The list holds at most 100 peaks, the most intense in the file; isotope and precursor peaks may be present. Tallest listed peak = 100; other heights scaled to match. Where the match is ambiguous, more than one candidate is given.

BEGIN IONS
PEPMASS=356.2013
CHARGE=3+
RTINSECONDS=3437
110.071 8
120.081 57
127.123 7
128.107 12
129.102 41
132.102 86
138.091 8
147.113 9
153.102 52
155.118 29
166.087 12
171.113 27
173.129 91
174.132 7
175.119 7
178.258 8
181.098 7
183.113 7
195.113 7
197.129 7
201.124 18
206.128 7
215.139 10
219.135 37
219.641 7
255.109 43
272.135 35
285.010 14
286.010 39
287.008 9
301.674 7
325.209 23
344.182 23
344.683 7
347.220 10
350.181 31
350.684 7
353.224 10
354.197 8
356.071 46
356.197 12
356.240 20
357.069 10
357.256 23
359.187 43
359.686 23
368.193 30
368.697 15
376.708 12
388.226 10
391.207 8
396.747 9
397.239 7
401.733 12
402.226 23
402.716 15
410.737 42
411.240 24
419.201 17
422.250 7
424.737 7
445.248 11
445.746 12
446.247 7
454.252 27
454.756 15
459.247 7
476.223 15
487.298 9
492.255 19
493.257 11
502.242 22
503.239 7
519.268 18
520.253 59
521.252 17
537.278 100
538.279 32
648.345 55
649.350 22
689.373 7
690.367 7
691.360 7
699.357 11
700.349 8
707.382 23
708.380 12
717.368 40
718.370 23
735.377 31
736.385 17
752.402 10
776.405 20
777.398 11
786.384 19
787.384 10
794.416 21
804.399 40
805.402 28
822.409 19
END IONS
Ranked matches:
1. DRFTKSISI	secure
Modifications: none | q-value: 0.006 | From protein: Lanosterol synthase (LSS, P48449) | Location: 327-335 | Protein's organism: Homo sapiens | Measured neutral mass: 1065.582 Da | Residues the ladder does not order: D1-R2
Identified fragments:
imm(F) 120.081
y1 132.102
y2-H2O 201.124
y2 219.135
b2-NH3 255.109
b2 272.135
b6-H2O++ 359.187
b6-H2O++ iso1 359.686
b6++ 368.193
b6++ iso1 368.697
a3 391.207
b3 419.201
b7++ 424.737
b8-H2O++ 459.247
a4 492.255
a4 iso1 493.257
b4-H2O 502.242
b4 520.253
b4 iso1 521.252
b5 648.345
b5 iso1 649.350
a6 707.382
a6 iso1 708.380
b6-H2O 717.368
b6-H2O iso1 718.370
b6 735.377
b6 iso1 736.385

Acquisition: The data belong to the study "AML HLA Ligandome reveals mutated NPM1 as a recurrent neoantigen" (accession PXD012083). Organism: Homo sapiens. The sample: clinical group: acute myeloid leukemia; extract: HLA-bound peptides (immunoprecipitation). Protease digestion: not performed. Method used for fragmentation: HCD.